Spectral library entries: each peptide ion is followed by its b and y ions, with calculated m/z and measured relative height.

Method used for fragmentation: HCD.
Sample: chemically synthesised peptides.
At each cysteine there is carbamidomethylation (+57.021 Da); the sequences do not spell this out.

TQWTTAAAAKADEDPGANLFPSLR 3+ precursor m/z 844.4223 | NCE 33
175.1190/18% "y1"
230.1135/98% "b2"
288.2030/4% "y2"
416.1928/17% "b3"
472.2878/65% "y4"
517.2405/6% "b4"
536.3009/16% "y10++"
619.3562/36% "y5"
732.4403/15% "y6"
815.4152/12% "y15++"
843.3919/7% "b17++"
846.4832/27% "y7"
850.9338/6% "y16++"
886.4523/9% "y17++"
917.5203/8% "y8"
921.9709/6% "y18++"
957.4894/7% "y19++"
974.5418/25% "y9"
1008.0132/8% "y20++"
1058.5371/14% "y21++"
1071.5946/100% "y10"
1151.5768/17% "y22++"
1186.6215/8% "y11"
1315.6641/10% "y12"
1430.6910/10% "y13"
1460.6652/8% "b14"
1501.7281/22% "y14"
1629.8231/6% "y15"
1700.8602/3% "y16"

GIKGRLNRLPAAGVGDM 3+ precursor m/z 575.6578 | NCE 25
150.0583/40% "y1"
171.1128/3% "b2"
265.0853/17% "y2"
322.1067/8% "y3"
421.1751/1% "y4"
448.2829/1% "b8++"
504.8249/2% "b9++"
588.8698/6% "b11++"
624.3884/8% "b12++"
652.8991/18% "b13++"
702.4333/49% "b14++"
713.8828/6% "y14++"
730.9440/39% "b15++"
777.9303/8% "y15++"
788.4575/100% "b16++"

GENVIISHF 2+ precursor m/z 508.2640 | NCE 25
166.0863/3% "y1"
187.0713/21% "b2"
301.1143/37% "b3"
303.1452/13% "y2"
308.6763/1% "y5++"
358.2105/1% "y6++"
390.1772/25% "y3"
400.1827/27% "b4"
415.2320/4% "y7++"
425.7245/1% "b8++"
503.2613/51% "y4"
513.2667/8% "b5"
616.3453/100% "y5"
626.3508/3% "b6"
715.4138/18% "y6"
829.4567/28% "y7"
850.4418/1% "b8"

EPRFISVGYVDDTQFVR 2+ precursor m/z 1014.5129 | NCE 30
175.1190/3% "y1"
274.1874/1% "y2"
383.2037/1% "b3"
421.2558/1% "y3"
549.3143/1% "y4"
643.3562/1% "b5"
650.3621/11% "y5"
730.3882/1% "b6"
765.3890/6% "y6"
829.4567/1% "b7"
880.4159/1% "y7"
901.4652/4% "y15++"
949.9916/100% "y16++"
979.4843/1% "y8"
1049.5415/1% "b9"
1142.5476/1% "y9"
1148.6099/1% "b10"
1199.5691/3% "y10"
1263.6368/3% "b11"
1298.6376/1% "y11"
1378.6637/4% "b12"
1385.6696/2% "y12"
1498.7537/1% "y13"
1645.8220/1% "y14"
1853.9069/1% "b16"

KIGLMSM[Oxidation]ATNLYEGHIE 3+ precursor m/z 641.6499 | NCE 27
148.0604/98% "y1"
242.1863/23% "b2"
261.1445/13% "y2"
374.1690/17% "y6++"
398.2034/9% "y3"
412.2918/9% "b4"
424.7221/5% "b8++"
430.7111/4% "y7++"
455.2249/25% "y4"
475.2459/13% "b9++"
532.2674/15% "b10++"
543.3323/11% "b5"
584.2675/56% "y5"
588.8094/36% "b11++"
747.3308/100% "y6"
777.3997/14% "b7"
848.4368/56% "b8"
860.4149/26% "y7"
949.4846/9% "b9"
974.4578/24% "y8"
1063.5275/22% "b10"
1075.5055/7% "y9"
1176.6116/4% "b11"